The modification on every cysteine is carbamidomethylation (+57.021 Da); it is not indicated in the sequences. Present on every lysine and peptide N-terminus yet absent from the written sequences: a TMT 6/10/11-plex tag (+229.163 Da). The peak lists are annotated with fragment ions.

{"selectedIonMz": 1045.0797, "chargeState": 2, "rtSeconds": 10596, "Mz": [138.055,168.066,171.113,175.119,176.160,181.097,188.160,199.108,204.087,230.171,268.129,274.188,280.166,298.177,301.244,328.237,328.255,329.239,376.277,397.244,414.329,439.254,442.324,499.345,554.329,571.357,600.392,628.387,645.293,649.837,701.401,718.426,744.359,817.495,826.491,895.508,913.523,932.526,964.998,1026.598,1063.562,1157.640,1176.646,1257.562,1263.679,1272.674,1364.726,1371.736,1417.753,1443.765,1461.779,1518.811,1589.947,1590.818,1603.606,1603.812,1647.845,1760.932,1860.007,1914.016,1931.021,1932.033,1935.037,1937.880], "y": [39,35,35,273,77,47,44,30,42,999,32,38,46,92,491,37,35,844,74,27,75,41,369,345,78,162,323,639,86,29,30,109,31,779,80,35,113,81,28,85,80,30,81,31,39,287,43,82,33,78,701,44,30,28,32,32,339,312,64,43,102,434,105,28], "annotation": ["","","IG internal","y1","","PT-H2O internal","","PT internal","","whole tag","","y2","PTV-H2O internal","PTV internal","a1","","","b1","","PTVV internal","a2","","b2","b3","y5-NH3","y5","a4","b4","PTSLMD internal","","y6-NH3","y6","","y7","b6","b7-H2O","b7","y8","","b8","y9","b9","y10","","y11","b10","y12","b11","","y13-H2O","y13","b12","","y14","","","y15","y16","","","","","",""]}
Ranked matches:
#1 VIGEPTSLMDVFPTVVR - 99%
Mods: only the fixed ones
Formula: C92[13C]4H158N21[15N]O27S
Precursor error: -2.1 ppm
Bond coverage: 14 of 16
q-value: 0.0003
Protein match: Arylsulfatase L (ARSL, P51690)
Protein's organism: Homo sapiens

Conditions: Taxon: Homo sapiens. Conditions of this sample: material: lung tissue; clinical group: never-smoker lung adenocarcinoma without EGFR or ALK alteration; extract: tryptic peptides, high-pH reversed-phase fraction, global proteome; fraction: 14. The proteins had been digested by trypsin. Fragmentation was carried out by HCD, with Q Exactive as the instrument.